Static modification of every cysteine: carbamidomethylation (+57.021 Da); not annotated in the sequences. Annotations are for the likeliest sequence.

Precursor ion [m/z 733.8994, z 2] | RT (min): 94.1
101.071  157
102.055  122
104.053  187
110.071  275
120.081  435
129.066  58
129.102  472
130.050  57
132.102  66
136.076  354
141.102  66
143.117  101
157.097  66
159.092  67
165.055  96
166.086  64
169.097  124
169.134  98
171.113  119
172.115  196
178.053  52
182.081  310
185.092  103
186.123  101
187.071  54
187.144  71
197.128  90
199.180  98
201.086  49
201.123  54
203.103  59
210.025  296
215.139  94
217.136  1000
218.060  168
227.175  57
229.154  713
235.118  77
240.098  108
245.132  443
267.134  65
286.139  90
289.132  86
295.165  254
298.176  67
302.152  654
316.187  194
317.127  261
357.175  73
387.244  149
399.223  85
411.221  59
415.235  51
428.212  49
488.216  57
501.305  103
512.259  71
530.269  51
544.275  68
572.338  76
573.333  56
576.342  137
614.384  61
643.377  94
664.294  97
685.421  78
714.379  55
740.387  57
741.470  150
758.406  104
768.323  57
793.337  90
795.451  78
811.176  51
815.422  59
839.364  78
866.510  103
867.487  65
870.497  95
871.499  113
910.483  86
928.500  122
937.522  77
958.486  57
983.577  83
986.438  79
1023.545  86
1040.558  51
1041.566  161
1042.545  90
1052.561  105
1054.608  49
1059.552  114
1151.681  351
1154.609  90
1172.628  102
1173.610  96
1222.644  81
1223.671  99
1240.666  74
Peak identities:
* 217.136 = a2
* 302.152 = b3
* 245.132 = b2
* 136.076 = Y immonium
* 182.081 = y1
* 295.165 = y2
* 316.187 = int. TTI
* 104.053 = M immonium
* 387.244 = a4
* 1059.552 = b11
* 1052.561 = y10
* 866.510 = y8
* 1172.628 = b12
* 286.139 = int. GLD
* 1154.609 = b12-H2O
* 399.223 = int. LGLD
* 1222.644 = y12
* 795.451 = y7
* 937.522 = y9
* 357.175 = int. GLDA
* 512.259 = b5-H2O
* 298.176 = int. TTI-H2O
* 958.486 = b10
* 415.235 = b4
* 530.269 = b5
Candidate peptides:
* MLGLDAAGKTTILY, confident, 99%
Mods: none | Monoisotopic mass: 1465.7851 Da | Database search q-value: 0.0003 | Protein match: ADP-ribosylation factor 6 (ARF6, P62330) | Residues: 18-31 | Residues whose order the peaks leave open: M1-L2, G8-T10

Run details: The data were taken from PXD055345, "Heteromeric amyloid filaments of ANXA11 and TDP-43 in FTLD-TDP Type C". In terms of species, the sample is from Homo sapiens. Sample conditions: material: prefrontal cortex, sarkosyl-insoluble filament extract; clinical group: FTLD-TDP type C; extract: sarkosyl-insoluble, chymotrypsin digest; fraction: 1. The proteins had been digested by chymotrypsin. Instrument: Q Exactive Plus; fragmentation: HCD.